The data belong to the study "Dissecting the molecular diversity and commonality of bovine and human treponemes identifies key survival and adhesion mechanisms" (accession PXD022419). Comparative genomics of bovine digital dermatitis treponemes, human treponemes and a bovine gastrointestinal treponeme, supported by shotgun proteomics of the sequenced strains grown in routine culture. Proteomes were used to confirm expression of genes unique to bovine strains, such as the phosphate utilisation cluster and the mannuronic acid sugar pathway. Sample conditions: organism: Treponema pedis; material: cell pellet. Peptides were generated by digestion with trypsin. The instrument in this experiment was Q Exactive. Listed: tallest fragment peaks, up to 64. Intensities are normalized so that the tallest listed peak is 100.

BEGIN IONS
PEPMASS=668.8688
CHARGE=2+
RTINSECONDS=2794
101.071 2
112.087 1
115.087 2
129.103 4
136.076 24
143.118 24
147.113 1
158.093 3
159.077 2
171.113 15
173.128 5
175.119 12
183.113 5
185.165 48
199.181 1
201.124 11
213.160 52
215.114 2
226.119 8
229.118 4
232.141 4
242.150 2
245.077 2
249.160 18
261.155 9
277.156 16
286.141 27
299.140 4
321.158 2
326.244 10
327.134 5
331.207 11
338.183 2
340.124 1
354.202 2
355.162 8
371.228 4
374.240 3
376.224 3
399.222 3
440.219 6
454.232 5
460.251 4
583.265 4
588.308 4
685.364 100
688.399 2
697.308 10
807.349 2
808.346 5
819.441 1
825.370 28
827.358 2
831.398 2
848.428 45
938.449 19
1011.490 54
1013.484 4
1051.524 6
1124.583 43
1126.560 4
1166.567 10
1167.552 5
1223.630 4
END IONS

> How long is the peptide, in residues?
Number of residues: 11.

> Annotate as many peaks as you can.
| m/z | ion |
|---|---|
| 101.071 | Imm-Q |
| 112.087 | Imm-R-NH3 |
| 136.076 | Imm-Y |
| 158.093 | y(1)-NH3 |
| 175.119 | y(1) |
| 185.165 | a(2) |
| 201.124 | int. EV-CO |
| 213.160 | b(2) |
| 215.114 | y(2)-NH3 |
| 226.119 | int. PQ |
| 229.118 | int. EV |
| 232.141 | y(2) |
| 249.160 | int. IY-CO |
| 277.156 | int. IY |
| 286.141 | int. EVG |
| 299.140 | int. YY-CO |
| 326.244 | b(3) |
| 327.134 | int. YY |
| 331.207 | y(3) |
| 355.162 | int. PQE |
| 376.224 | int. VIY |
| 440.219 | int. IYY |
| 454.232 | int. PQEV |
| 460.251 | y(4) |
| 588.308 | y(5) |
| 685.364 | y(6) |
| 831.398 | y(7)-NH3 |
| 848.428 | y(7) |
| 1011.490 | y(8) |
| 1124.583 | y(9) |
| 1223.630 | y(10) |

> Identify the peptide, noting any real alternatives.
1. LVIYYPQEVGR, 99%